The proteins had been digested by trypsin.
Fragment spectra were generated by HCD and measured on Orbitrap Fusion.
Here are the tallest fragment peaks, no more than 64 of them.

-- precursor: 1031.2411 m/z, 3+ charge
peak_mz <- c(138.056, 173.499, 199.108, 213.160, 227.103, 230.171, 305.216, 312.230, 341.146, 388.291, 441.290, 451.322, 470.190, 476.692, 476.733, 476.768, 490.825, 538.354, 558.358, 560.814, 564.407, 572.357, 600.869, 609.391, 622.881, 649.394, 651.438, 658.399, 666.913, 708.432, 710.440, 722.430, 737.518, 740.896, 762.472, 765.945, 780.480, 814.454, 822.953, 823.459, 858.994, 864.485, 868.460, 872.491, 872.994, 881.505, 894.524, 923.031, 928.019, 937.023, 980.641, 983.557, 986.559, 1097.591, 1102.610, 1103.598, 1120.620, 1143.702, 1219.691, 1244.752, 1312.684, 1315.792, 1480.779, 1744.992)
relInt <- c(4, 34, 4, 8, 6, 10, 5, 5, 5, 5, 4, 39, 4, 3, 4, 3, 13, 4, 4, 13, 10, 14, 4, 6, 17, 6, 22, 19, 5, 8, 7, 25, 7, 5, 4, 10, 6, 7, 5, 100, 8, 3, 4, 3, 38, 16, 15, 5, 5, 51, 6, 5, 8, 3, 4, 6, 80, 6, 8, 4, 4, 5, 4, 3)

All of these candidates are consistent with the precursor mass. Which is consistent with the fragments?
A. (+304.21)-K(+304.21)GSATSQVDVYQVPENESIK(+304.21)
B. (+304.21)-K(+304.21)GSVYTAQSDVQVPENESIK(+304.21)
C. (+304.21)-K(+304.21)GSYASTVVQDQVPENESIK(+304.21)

The answer is B. In terms of matched b and y ions, the counts are 14 for A, 25 for B and 14 for C.

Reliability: 0.99
Fragment ions:
823.459	b10++
1120.620	y7+
937.023	b12++
451.322	y1+
872.994	b11++
722.430	b8++
651.438	y3+
658.399	b7++
622.881	b6++
894.524	y5+
572.357	b5++
490.825	b4++
560.814	y7++
564.407	y2+
765.945	b9++
1219.691	y8+
986.559	b13++
737.518	b1+
814.454	b10-H2O++
980.641	b4+
649.394	b7-H2O++
227.103	internal-PE
1143.702	b5+
1103.598	y7-NH3+
780.480	y4+
305.216	intact tag
928.019	b12-H2O++
1315.792	b7+
341.146	internal-PEN
1244.752	b6+
441.290	b3++
470.190	internal-PENE
199.108	internal-PE-CO
1102.610	y7-H2O+
1312.684	b19-NH3++
762.472	y4-H2O+
864.485	b11-NH3++
1744.992	b11+